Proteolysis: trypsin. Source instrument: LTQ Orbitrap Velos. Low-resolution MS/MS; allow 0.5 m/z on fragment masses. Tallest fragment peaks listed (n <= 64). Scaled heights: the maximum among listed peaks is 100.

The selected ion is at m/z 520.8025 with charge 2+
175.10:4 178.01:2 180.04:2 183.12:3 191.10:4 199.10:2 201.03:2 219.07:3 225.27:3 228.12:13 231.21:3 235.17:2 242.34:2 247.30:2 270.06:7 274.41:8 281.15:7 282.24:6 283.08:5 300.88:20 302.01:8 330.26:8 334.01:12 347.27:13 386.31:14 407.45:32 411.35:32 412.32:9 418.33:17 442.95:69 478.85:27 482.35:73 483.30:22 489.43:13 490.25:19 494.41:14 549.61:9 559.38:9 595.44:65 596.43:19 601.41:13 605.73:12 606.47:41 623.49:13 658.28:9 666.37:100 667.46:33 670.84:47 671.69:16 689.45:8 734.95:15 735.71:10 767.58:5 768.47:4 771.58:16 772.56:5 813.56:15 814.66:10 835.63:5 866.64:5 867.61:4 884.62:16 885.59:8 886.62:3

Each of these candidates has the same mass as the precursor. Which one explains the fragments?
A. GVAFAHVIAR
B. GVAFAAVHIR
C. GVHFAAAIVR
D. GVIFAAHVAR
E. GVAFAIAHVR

E.

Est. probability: 0.99
Assignments: y1 at 175.10, y3 at 411.35, y4 at 482.35, y5 at 595.44, y6 at 666.37, y6 2+ at 334.01, y7 at 813.56, y7 2+ at 407.45, y8 at 884.62, y8 2+ at 442.95, b3 at 228.12, b6 at 559.38, b8 at 767.58, b9 at 866.64, a4 at 347.27, a5 at 418.33, y3 isotope at 412.32, y4 isotope at 483.30, y5 isotope at 596.43, y6 isotope at 667.46, y7 isotope at 814.66, y8 isotope at 885.59